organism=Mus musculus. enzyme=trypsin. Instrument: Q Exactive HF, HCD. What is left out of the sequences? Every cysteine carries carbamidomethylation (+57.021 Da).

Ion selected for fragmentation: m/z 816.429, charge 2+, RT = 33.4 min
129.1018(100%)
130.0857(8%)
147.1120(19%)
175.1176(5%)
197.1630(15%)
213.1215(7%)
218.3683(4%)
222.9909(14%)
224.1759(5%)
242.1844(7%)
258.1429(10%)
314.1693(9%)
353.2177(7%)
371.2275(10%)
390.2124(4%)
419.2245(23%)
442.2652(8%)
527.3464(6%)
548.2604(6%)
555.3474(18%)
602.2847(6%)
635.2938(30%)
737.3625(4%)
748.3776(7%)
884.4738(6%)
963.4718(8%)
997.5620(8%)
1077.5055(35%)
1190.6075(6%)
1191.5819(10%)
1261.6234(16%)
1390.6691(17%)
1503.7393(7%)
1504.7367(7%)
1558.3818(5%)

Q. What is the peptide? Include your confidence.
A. KLEALNSQLSEGSQK
Probability: 0.99

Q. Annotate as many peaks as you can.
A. 129.1018 is y1-H2O, 130.0857 is y1-NH3, 147.1120 is y1, 224.1759 is b2-H2O, 242.1844 is b2, 258.1429 is y2-NH3, 314.1693 is int LEA, 353.2177 is b3-H2O, 371.2275 is b3, 419.2245 is y4, 442.2652 is b4, 548.2604 is y5, 555.3474 is b5, 635.2938 is y6, 748.3776 is y7, 884.4738 is b8, 963.4718 is y9, 997.5620 is b9, 1077.5055 is y10, 1190.6075 is y11, 1261.6234 is y12, 1390.6691 is y13, 1503.7393 is y14, 1504.7367 is y14 isotope

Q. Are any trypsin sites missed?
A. 1 missed: after K1.